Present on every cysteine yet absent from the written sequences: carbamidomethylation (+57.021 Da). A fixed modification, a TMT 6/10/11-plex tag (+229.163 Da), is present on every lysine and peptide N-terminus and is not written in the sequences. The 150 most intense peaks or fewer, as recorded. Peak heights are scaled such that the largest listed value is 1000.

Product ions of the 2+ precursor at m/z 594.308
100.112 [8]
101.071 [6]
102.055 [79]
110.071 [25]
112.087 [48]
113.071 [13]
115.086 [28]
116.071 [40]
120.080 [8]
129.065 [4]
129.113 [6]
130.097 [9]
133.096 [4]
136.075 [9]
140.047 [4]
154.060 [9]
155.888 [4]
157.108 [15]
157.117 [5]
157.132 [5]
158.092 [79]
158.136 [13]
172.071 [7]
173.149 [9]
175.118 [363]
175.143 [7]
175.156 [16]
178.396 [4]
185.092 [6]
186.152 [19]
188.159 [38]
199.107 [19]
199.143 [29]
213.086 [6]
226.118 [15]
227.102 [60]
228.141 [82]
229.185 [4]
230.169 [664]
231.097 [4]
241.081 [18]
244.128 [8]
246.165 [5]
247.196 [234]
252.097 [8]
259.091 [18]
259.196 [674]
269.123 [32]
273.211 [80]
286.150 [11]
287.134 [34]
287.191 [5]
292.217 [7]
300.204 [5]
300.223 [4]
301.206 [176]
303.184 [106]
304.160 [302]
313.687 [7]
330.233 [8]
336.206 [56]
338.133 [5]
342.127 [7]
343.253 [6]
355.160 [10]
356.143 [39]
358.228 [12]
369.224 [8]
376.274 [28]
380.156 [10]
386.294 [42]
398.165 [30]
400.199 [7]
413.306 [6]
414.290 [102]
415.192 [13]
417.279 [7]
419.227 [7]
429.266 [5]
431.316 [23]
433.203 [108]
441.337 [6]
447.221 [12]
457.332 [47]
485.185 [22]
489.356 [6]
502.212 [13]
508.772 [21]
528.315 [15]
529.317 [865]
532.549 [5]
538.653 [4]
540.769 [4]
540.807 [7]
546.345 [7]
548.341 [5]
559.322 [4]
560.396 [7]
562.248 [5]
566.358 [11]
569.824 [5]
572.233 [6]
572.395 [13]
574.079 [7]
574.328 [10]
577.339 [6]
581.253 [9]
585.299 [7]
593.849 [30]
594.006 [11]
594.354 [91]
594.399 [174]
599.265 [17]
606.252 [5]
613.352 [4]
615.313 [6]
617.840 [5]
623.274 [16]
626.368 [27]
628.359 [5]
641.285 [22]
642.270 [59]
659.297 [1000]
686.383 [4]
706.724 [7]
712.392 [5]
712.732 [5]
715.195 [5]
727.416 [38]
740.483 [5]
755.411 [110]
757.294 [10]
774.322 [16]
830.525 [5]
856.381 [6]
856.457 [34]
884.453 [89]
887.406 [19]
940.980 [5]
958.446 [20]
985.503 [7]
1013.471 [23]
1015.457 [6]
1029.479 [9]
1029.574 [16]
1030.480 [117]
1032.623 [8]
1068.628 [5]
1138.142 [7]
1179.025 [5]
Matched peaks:
mz,ion
175.118,y1+
304.160,y2+
433.203,y3+
562.248,y4+
659.297,y5+
774.322,y6+
887.406,y7+
301.206,b1+
414.290,b2+
529.317,b3+
626.368,b4+
755.411,b5+
884.453,b6+
157.108,y1-H2O+
158.092,y1-NH3+
286.150,y2-H2O+
287.134,y2-NH3+
415.192,y3-H2O+
641.285,y5-H2O+
642.270,y5-NH3+
757.294,y6-NH3+
273.211,a1+
386.294,a2+
727.416,a5+
856.457,a6+
585.299,prec-H2O++
185.092,internal DP-CO
199.107,internal PE-CO
213.086,internal DP
227.102,internal PE
231.097,internal EE-CO
241.081,internal EE-H2O
259.091,internal EE
338.133,internal PEE-H2O
342.127,internal DPE
356.143,internal PEE
485.185,internal PEEE
102.055,Imm-E
112.087,Imm-R-NH3
129.113,Imm-R
230.169,intact tag
Leading candidate: AIDPEEER, secure
Elemental formula: C47[13C]4H83N12[15N]O19 | Calculated monoisotopic mass: 1186.6033 Da | Explained intensity: 64% | Cleavages seen: 7 of 7 | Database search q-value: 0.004 | Source protein: Angiotensin-converting enzyme (NEMVEDRAFT_v1g210990, A7SEG1) | Measured neutral mass: 1186.601 Da

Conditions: Sample origin: Nematostella vectensis. The sample: material: decellularized mesoglea (extracellular matrix). The digest was prepared with trypsin. Acquisition instrument: Q Exactive.